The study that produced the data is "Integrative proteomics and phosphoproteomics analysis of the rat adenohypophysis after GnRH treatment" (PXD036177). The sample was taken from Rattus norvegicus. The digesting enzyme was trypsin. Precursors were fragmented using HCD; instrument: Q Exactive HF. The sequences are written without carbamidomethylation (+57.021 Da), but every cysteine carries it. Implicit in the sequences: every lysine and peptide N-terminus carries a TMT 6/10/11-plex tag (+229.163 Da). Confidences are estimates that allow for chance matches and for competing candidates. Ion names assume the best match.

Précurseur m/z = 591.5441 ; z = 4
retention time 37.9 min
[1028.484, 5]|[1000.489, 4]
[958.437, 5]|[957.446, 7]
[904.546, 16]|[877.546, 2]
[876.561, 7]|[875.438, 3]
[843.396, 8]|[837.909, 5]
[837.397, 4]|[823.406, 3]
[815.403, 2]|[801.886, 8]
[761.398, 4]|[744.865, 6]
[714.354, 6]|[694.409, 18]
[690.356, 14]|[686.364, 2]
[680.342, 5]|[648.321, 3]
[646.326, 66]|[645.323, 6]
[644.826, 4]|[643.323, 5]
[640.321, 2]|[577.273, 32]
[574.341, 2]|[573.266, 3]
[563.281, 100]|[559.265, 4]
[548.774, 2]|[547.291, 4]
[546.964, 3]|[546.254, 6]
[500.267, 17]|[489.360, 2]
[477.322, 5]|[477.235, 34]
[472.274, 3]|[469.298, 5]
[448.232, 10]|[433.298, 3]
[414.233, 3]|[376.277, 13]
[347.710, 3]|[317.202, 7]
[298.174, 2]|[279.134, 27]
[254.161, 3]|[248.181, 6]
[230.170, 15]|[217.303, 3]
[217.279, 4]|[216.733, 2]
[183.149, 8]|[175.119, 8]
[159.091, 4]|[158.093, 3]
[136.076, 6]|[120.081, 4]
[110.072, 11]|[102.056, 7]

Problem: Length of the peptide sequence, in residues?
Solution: Number of residues: 18.

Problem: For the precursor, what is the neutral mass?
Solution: 2362.147 Da, found by subtracting 1.00728 from the m/z and multiplying the difference by 4.

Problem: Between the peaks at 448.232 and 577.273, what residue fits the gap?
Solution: The two peaks differ by 129.041; this matches glutamate (E), residue mass 129.043.

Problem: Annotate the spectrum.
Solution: 175.119: y(1), 448.232: y(3), 577.273: y(4), 690.356: y(5), 761.398: y(6), 875.438: y(7), 646.326: b(4), 644.826: b(9)²⁺, 680.342: b(10)²⁺, 744.865: b(11)²⁺, 801.886: b(12)²⁺, 837.397: b(13)²⁺, 158.093: y(1)-NH3, 559.265: y(4)-H2O, 643.323: internal-PRPYE, 714.354: internal-PRPYEA, 102.056: imm(E), 136.076: imm(Y), 159.091: imm(W), 230.170: tag ion, 645.323: b(9)²⁺ 13C

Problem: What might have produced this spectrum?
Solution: EATDPRPYEAENAIESWR (0.99)

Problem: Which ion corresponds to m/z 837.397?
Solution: m/z 837.397 corresponds to b(13)²⁺, i.e. the first 13 residues (EATDPRPYEAENA), charge 2+.

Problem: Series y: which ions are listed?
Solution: y1, y3, y4, y5, y6 and y7.